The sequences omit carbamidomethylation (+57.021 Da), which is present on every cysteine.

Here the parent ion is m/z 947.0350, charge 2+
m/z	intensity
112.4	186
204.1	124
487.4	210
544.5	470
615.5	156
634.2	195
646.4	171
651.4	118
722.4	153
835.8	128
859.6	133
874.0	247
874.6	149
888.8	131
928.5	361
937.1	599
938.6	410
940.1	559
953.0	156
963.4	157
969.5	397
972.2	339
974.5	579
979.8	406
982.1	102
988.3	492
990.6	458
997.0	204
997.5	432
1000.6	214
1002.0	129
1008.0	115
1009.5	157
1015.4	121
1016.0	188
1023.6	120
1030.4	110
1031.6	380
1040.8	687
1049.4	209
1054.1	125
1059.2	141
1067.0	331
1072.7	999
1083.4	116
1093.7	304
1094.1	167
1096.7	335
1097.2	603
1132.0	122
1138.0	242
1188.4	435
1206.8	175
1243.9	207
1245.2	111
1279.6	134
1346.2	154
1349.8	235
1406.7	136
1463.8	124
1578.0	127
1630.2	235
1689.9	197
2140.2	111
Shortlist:
#1 [-17.0265]-QVVDLLAEELNAAGGLLGK - 0.90
Molecular formula: C84H141N21O28
Calculated mass: 1892.0255 Da
Precursor error: +15.8 ppm
Matched intensity: 16%
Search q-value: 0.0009
Species: Desulfonema limicola
Matched peaks: b1 112.4, y2 204.1, y5 487.4, y6 544.5, y7 615.5, b6 651.4, b7 722.4, b9-NH3 963.4, b10 1093.7, b13 1349.8, b14 1406.7, b15 1463.8, b17 1689.9

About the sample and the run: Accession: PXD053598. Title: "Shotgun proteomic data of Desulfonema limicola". Biological source: Desulfonema limicola str. Jadebusen. Cell pellets lysed in urea/thiourea buffer, reduced, alkylated, trypsin in-solution digest; 1 µg peptides on nanoRSLC trap plus 25 cm C18 column, 240-min gradient, captive spray ESI positive, amaZon speed ETD ion trap, top-20 MS/MS. Experimental condition: strain: Jadebusen; material: cells; extract: whole-cell urea/thiourea lysate, tryptic in-solution digest (shotgun). Protein digestion was performed with trypsin. Acquired on Bruker Daltonics amaZon series. Fragment masses are of low resolution, good to about 0.5 m/z.